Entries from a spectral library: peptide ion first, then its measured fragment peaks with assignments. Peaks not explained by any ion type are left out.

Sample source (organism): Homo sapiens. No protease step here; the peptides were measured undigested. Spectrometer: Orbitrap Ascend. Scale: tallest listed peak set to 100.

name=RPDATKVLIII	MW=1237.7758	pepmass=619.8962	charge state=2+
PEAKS
	132.102 : 2 y1
	227.176 : 3 y2-H2O
	245.186 : 6 y2
	254.162 : 2 b2
	326.245 : 1 internal VLI
	369.188 : 3 b3
	375.717 : 3 b7-H2O++
	384.722 : 1 b7++
	440.226 : 1 b4
	454.339 : 1 internal KVLI
	488.803 : 1 b9-H2O++
	541.273 : 3 b5
	610.887 : 3 precursor-H2O++
	669.365 : 6 b6
	740.446 : 2 a7
	750.421 : 3 b7-H2O
	768.440 : 5 b7
	853.527 : 17 a8
	881.522 : 31 b8
	966.609 : 48 a9
	994.605 : 53 b9
	1079.694 : 31 a10
	1107.689 : 30 b10
	1238.778 : 100 precursor
Conf.: 99%

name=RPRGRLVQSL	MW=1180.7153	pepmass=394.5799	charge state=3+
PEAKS
	132.102 : 2 y1
	219.134 : 2 y2
	388.576 : 2 precursor-H2O+++
	516.813 : 2 b9-H2O++
	606.359 : 2 b5-NH3
	623.383 : 1 b5
	719.443 : 3 b6-NH3
	807.545 : 2 a7
	818.511 : 10 b7-NH3
	835.538 : 6 b7
	935.606 : 10 a8
	946.570 : 16 b8-NH3
	963.593 : 13 b8
	1025.622 : 2 y9
	1032.615 : 2 b9-H2O
	1033.605 : 7 b9-NH3
	1181.723 : 100 precursor
Conf.: 99%

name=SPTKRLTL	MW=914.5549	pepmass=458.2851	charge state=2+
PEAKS
	157.097 : 5 a2
	185.092 : 2 b2
	233.150 : 1 y2
	502.336 : 3 y4
	630.430 : 9 y5
	683.421 : 1 b6
	697.434 : 3 internal PTKRLT
	713.468 : 8 y6-H2O
	731.478 : 25 y6
	756.474 : 1 a7
	766.455 : 2 b7-H2O
	784.468 : 5 b7
	810.520 : 2 y7-H2O
	828.529 : 25 y7
	915.562 : 100 precursor
Conf.: 99%

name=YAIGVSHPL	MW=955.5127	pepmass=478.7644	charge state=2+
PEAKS
	132.102 : 89 y1
	136.076 : 86 immonium Y
	207.113 : 100 a2
	229.155 : 20 y2
	235.107 : 31 b2
	453.246 : 14 y4
	609.335 : 85 y6
	722.420 : 86 y7
	793.456 : 18 y8
Conf.: 98%